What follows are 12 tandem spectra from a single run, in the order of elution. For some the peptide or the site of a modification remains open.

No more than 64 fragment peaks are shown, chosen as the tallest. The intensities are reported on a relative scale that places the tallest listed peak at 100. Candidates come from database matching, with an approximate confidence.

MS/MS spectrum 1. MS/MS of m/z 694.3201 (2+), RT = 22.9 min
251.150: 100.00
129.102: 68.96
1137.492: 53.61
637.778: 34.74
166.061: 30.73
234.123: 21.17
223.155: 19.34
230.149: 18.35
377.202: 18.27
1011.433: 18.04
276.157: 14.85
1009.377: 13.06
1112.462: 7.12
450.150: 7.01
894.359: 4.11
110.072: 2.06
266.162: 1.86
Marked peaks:
276.157 y2 +KE
377.202 y3 +T
894.359 y8
1009.377 y9 +D
1137.492 y10 +K
637.778 y11 2+ +H
251.150 b2 +LH
1011.433 b9
223.155 a2
230.149 internal TK
266.162 internal HK
110.072 imm H
Peptide: LHKDADESDTKE
Chance of being right: 0.99
Modifications: none
Formula: C56H90N16O25
Calculated mass: 1386.6263 Da
Share of listed intensity explained: 69%
Neutral mass: 1386.626 Da

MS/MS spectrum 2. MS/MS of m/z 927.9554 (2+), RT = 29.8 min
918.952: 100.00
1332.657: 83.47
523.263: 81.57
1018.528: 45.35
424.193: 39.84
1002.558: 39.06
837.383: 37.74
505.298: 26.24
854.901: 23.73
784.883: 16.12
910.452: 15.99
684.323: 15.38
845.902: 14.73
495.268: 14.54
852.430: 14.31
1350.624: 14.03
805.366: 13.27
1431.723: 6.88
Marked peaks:
505.298 y5
1018.528 y10
1332.657 y13 +AQD
1431.723 y14 +V
784.883 y15 2+ +H
424.193 b4
523.263 b5 +V
837.383 b8 +AQD
1350.624 b13
805.366 b16 2+ +TGT
854.901 b17 2+ +V
845.902 b17-H2O 2+
495.268 a5
918.952 precursor-H2O 2+
Peptide: GTQHVAQDAGNRDTGTVK
Chance of being right: 0.90
Modifications: none
Formula: C74H123N27O29
Calculated mass: 1853.8980 Da
Share of listed intensity explained: 86%
Neutral mass: 1853.896 Da

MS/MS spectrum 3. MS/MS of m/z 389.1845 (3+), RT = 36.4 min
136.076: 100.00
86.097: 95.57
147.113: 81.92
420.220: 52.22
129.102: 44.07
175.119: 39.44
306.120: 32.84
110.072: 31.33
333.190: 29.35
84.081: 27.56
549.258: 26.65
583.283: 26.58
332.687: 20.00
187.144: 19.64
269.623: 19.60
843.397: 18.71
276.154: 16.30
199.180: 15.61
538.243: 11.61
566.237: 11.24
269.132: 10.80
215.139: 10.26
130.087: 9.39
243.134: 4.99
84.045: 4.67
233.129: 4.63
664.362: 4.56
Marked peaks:
175.119 y1 +R
333.190 y3 +SA
420.220 y4 +S
583.283 y5 +Y
843.397 y7 +PY
306.120 b3-NH3
566.237 b5-NH3
84.045 imm Q-NH3
110.072 imm H
136.076 imm Y
Peptide: QGHPYYSSAR
Chance of being right: 0.99
Modifications: none
Formula: C51H72N16O16
Calculated mass: 1164.5312 Da
Share of listed intensity explained: 45%
Neutral mass: 1164.532 Da

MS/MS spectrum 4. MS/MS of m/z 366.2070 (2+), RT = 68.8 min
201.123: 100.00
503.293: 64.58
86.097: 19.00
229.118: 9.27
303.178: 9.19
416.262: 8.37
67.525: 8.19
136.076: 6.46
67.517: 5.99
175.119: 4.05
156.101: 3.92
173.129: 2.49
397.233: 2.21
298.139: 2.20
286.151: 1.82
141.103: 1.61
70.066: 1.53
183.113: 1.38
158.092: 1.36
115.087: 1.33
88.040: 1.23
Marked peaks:
175.119 y1 +R
303.178 y3 +AG
416.262 y4 +L
503.293 y5 +S
229.118 b2 +DL
158.092 y1-NH3
286.151 y3-NH3
298.139 b3-H2O
88.040 a1
201.123 a2
86.097 imm L/I
Peptide: DLSLAGR
Chance of being right: 0.40
Runners-up: DISLAGR - 0.40; another sequence or form - 0.20
Mass alone cannot separate the I and L versions.
Neutral mass: 730.399 Da

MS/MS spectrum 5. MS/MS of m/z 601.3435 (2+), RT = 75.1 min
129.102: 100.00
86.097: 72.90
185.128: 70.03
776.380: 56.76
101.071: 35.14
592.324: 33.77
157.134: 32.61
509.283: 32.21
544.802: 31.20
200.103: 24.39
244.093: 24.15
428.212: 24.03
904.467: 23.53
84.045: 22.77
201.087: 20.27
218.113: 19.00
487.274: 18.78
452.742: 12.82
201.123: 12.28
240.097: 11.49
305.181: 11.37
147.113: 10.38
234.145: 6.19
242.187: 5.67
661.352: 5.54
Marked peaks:
147.113 y1 +K
234.145 y2 +S
305.181 y3 +A
661.352 y7
776.380 y8 +D
904.467 y9 +K
452.742 y9 2+
509.283 y10 2+ +L
544.802 y11 2+ +A
185.128 b2 +IA
129.102 y1-H2O
157.134 a2
242.187 internal LK
244.093 internal DAG
86.097 imm L/I
Peptide: IALKDAGIDASK
Chance of being right: 0.99
Modifications: none
Formula: C52H92N14O18
Calculated mass: 1200.6714 Da
Share of listed intensity explained: 69%
Neutral mass: 1200.672 Da

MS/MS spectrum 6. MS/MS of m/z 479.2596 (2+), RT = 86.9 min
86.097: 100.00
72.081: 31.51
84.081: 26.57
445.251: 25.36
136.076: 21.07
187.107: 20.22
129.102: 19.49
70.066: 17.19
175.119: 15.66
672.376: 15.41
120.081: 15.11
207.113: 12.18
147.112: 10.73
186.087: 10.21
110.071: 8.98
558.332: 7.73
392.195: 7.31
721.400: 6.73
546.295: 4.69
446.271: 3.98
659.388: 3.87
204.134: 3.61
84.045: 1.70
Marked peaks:
175.119 y1 +R
445.251 y4 +GNV
558.332 y5 +L
672.376 y6 +N
72.081 imm V
86.097 imm L/I
Peptide: GDINLGNVR
Chance of being right: 0.90
Modifications: none
Formula: C39H68N14O14
Calculated mass: 956.5039 Da
Share of listed intensity explained: 50%
Neutral mass: 956.505 Da

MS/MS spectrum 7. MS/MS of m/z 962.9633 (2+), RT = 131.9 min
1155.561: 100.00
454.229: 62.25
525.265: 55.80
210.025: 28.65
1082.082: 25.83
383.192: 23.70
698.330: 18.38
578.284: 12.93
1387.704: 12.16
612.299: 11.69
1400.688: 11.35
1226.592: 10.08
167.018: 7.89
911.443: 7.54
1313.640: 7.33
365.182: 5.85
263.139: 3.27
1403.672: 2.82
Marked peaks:
698.330 y7
911.443 y10 +GGV
1155.561 y12 +PF
578.284 y12 2+
1226.592 y13 +A
1313.640 y14 +S
383.192 b4
454.229 b5 +A
525.265 b6 +A
612.299 b7 +S
365.182 b4-H2O
Peptide: (pyro)-QLTGAASSAPFGGVGASGNHR
Chance of being right: 0.90
Modifications: cyclisation to pyroglutamate on the N-terminus
Formula: C81H125N27O28
Calculated mass: 1923.9187 Da
Share of listed intensity explained: 77%
Neutral mass: 1923.912 Da

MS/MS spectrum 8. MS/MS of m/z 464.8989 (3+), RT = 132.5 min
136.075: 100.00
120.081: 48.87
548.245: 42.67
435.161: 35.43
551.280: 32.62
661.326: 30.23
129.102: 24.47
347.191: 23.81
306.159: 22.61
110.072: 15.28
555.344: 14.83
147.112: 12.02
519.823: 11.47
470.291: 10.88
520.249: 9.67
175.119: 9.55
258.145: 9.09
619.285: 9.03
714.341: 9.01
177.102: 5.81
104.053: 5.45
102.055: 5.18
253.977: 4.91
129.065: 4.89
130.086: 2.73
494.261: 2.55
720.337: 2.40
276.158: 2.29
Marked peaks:
147.112 y1 +K
276.158 y2 +E
347.191 y3 +A
494.261 y4 +F
551.280 y5 +G
714.341 y6 +Y
129.102 y1-H2O
130.086 y1-NH3
258.145 y2-H2O
435.161 b4-H2O
548.245 b5-H2O
661.326 b6-H2O
102.055 a1
110.072 imm H
120.081 imm F
136.075 imm Y
Peptide: EDAHLLYGFAEK
Chance of being right: 0.98
Modifications: none
Formula: C64H93N15O20
Calculated mass: 1391.6721 Da
Share of listed intensity explained: 78%
Neutral mass: 1391.675 Da

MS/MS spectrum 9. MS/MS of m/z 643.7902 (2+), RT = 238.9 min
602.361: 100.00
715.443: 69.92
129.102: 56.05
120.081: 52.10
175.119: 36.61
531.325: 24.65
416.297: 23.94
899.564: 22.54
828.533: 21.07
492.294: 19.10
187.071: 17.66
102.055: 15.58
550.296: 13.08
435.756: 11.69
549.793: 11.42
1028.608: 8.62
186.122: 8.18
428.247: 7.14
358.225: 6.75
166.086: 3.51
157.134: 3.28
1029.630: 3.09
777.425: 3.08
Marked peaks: nothing assigned
Peptide: unidentified
Neutral mass: 1285.566 Da

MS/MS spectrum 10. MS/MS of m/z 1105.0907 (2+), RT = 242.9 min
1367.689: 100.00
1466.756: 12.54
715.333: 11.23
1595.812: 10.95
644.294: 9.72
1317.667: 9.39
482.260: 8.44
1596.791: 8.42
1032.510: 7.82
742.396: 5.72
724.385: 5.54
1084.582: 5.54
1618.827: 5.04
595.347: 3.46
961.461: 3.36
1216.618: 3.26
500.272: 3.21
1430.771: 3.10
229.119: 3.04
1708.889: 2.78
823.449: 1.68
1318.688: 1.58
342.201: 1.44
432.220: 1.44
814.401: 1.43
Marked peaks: nothing assigned
Peptide: unidentified
Neutral mass: 2208.167 Da
Seems to contain ions of: QFNEAGMLTLAAFVAPDAEGR, charge 2, m/z 1104.53; its peaks: y4 432.220, y7 715.333, y8 814.401, y10 1032.510, y14 1430.771, y16 1618.827

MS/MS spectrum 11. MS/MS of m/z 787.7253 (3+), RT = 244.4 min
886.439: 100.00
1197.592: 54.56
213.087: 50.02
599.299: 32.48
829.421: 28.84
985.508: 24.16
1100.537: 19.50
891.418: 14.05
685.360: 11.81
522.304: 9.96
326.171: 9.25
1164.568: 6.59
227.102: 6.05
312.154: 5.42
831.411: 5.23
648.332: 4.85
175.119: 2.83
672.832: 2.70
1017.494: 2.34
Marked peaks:
175.119 y1 +R
522.304 y4 +FLS
685.360 y5 +Y
829.421 y7 +GS
886.439 y8 +G
985.508 y9 +V
1100.537 y10 +D
1197.592 y11 +P
599.299 y11 2+
672.832 y12 2+ +F
1017.494 b10
1164.568 b11 +F
213.087 internal PD
227.102 internal PE
312.154 internal PDV
326.171 internal PEV
Peptide: LGMPEVGIGYFPDVGGSYFLSR
Chance of being right: 0.90
Modifications: none
Formula: C110H161N25O31S
Calculated mass: 2360.1511 Da
Share of listed intensity explained: 94%
Neutral mass: 2360.154 Da

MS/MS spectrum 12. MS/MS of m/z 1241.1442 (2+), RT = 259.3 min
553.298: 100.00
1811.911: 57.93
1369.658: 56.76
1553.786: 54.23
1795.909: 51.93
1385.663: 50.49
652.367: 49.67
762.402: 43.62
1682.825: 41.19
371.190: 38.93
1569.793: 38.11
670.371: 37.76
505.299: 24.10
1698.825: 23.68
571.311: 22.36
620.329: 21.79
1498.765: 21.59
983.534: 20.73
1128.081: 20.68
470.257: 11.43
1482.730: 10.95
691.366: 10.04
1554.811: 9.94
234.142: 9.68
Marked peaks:
234.142 y2 +SK
505.299 y5 +TAV
620.329 y6 +D
691.366 y7 +A
762.402 y8 +A
1385.663 y13
1498.765 y14 +L
1569.793 y15 +A
1698.825 y16 +E
1811.911 y17 +L
371.190 b4
470.257 b5 +V
571.311 b6 +T
670.371 b7 +V
983.534 b10 +LEA
553.298 b6-H2O
652.367 b7-H2O
1554.811 b15-H2O
Peptide: LGAEVTVLEALDTFLM(ox)AADTAVSK
Chance of being right: 0.99
Modifications: oxidation on M16
Formula: C109H181N25O38S
Calculated mass: 2480.2720 Da
Share of listed intensity explained: 72%
Neutral mass: 2480.274 Da

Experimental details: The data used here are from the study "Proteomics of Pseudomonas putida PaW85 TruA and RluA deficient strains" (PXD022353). The sample was obtained from Pseudomonas putida KT2440. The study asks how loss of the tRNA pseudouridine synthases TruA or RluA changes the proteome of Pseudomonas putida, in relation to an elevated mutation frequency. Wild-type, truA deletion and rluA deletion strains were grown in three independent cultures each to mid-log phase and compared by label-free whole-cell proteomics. Conditions of this sample: strain: PaW85 (KT2440 isogenic); material: whole cells; genotype: truA deletion; medium: M9 glucose + casamino acids; time: mid-log phase. The enzyme used for digestion was trypsin. The peptides were measured on LTQ Orbitrap XL.